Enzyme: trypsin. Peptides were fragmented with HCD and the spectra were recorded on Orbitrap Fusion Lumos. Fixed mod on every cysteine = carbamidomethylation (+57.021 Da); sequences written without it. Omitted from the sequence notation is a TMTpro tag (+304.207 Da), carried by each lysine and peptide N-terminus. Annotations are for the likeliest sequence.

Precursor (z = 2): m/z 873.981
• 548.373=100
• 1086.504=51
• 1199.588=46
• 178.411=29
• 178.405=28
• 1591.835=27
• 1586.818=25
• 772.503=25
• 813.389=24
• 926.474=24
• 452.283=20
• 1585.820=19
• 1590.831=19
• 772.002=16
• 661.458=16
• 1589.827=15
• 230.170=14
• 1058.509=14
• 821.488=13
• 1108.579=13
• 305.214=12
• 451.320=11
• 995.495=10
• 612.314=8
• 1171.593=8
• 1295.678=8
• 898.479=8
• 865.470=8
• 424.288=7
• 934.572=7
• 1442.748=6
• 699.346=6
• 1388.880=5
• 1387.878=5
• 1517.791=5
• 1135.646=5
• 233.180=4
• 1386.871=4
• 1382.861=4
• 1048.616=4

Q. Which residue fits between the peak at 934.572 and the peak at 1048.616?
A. The step is 114.044; asparagine (N) has residue mass 114.043 and matches it.

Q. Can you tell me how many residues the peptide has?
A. The peptide has 9 residues.

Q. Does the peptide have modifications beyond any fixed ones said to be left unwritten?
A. No, none.

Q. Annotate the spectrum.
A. 451.320 y1, 548.373 y2, 661.458 y3, 821.488 y4, 934.572 y5, 1048.616 y6, 1135.646 y7, 1295.678 y8, 452.283 b1, 612.314 b2, 699.346 b3, 813.389 b4, 926.474 b5, 1086.504 b6, 1199.588 b7, 424.288 a1, 898.479 a5, 1058.509 a6, 1171.593 a7, 865.470 prec-NH3^2, 305.214 tag ion

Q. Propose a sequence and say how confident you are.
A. FCSNLCLPK
P(correct): 0.99

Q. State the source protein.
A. Transcription initiation factor IIB (GTF2B, Q00403), residues 218 to 226.